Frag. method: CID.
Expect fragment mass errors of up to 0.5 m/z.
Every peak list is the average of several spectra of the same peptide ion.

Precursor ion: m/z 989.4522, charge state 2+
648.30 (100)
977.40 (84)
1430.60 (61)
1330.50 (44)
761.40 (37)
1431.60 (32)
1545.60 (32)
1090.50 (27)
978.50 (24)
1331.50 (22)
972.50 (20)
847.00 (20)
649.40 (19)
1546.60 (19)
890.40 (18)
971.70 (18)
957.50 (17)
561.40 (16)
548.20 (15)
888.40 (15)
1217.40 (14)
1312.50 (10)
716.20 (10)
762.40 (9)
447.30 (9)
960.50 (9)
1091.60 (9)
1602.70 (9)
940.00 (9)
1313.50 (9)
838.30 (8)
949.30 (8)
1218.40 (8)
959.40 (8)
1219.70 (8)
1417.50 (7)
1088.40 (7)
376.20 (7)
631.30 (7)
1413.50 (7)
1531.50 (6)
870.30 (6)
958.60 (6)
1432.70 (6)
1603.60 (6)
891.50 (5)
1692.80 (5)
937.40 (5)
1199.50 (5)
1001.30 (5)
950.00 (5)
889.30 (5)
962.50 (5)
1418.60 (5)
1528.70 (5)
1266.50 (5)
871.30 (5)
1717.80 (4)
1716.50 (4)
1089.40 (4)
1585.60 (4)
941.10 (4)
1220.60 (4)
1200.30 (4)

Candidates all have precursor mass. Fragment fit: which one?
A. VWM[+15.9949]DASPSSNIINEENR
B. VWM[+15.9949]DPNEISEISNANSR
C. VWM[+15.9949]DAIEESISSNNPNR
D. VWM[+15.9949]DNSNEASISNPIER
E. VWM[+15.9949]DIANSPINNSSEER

The answer is B.

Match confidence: almost certain
Peak labels:
376.20: y3+
447.30: y4+
561.40: y5+
648.30: y6+
761.40: y7+
890.40: y8+
977.40: y9+
1090.50: y10+
1219.70: y11+
1430.60: y13+
716.20: y13++
1545.60: y14+
1692.80: y15+
847.00: y15++
940.00: y16++
548.20: b4+
888.40: b7+
1001.30: b8+
1088.40: b9+
1217.40: b10+
1330.50: b11+
1417.50: b12+
1531.50: b13+
1602.70: b14+
631.30: y6-NH3+
959.40: y9-H2O+
960.50: y9-NH3+
1413.50: y13-NH3+
1528.70: y14-NH3+
870.30: b7-H2O+
1199.50: b10-H2O+
1312.50: b11-H2O+
1585.60: b14-NH3+
649.40: y6+ M+1
762.40: y7+ M+1
889.30: b7+ M+1
891.50: y8+ M+1
978.50: y9+ M+1
1089.40: b9+ M+1
1091.60: y10+ M+1
1200.30: b10-H2O+ M+1
1218.40: b10+ M+1
1220.60: y11+ M+1
1331.50: b11+ M+1
1418.60: b12+ M+1
1431.60: y13+ M+1
1546.60: y14+ M+1
1603.60: b14+ M+1